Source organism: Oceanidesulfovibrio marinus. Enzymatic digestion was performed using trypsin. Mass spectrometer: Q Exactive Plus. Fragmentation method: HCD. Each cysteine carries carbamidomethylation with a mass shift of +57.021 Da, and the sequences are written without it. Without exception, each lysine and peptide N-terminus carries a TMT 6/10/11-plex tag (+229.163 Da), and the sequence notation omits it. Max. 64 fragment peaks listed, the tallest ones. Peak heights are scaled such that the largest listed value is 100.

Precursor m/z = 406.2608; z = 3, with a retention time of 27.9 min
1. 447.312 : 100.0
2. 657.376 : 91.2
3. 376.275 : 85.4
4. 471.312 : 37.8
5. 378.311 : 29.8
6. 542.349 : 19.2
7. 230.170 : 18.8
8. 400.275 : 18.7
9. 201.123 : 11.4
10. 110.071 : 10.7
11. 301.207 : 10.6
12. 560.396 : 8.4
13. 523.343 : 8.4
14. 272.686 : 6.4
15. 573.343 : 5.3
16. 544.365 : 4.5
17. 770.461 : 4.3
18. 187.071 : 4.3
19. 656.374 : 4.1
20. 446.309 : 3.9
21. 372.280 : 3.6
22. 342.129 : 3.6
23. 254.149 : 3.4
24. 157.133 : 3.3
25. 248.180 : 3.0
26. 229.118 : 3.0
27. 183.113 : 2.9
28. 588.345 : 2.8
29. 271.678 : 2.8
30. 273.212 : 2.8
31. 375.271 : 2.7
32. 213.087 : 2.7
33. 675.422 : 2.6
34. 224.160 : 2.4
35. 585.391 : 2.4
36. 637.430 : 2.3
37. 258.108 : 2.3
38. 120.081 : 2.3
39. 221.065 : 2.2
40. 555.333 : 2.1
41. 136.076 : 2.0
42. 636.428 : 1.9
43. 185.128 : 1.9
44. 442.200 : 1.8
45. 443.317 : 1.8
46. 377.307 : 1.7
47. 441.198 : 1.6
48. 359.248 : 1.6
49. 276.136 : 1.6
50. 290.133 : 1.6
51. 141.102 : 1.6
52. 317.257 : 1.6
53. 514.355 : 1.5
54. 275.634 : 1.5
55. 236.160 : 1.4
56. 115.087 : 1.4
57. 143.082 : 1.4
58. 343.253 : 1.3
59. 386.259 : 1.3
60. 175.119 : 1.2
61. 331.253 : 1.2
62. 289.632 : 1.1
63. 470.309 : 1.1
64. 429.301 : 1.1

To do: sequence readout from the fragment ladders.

Neutral mass 1215.761 Da (precursor m/z 406.2608, 3+).

The y series is read from the C-terminus and starts from water plus a proton (19.018):
y1 376.275: +357.257 = K(+229.16)
y2 447.312: +71.037 = A
y3 560.396: +113.084 = L/I
y4 675.422: +115.026 = D
Delta (MH+ - last y): 541.35 = perhaps R + R, after taking off the terminal +229.16

b ladder, read from the N-terminal end, beginning with a proton (1.007):
b1 301.207: +300.200 = A with the terminal +229.16
b2 400.275: +99.068 = V
b3 471.312: +71.037 = A
b4 542.349: +71.037 = A
b5 657.376: +115.027 = D
b6 770.461: +113.085 = L/I
Subtracting water and the last b ion from MH+: 428.30 = a gap that could be A + K(+229.16)

The peptide that matches is AVAADLAK, with a calculated mass of 1215.759 Da. The masses do not tell L from I, so that choice is not read from the ladders.

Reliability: confident
Labelled peaks: {"y2": 447.312, "b5": 657.376, "y1": 376.275, "b3": 471.312, "b4": 542.349, "cleaved tag": 230.170, "b2": 400.275, "DL-CO internal": 201.123, "b1": 301.207, "y3": 560.396, "b6": 770.461, "AD internal": 187.071, "a2": 372.280, "LA-CO internal": 157.133, "DL internal": 229.118, "a1": 273.212, "y4": 675.422, "y2(2+)": 224.160, "AAD internal": 258.108, "LA internal": 185.128, "a3": 443.317, "y1-NH3": 359.248, "a4": 514.355, "AA-CO internal": 115.087, "AA internal": 143.082, "y2-H2O": 429.301}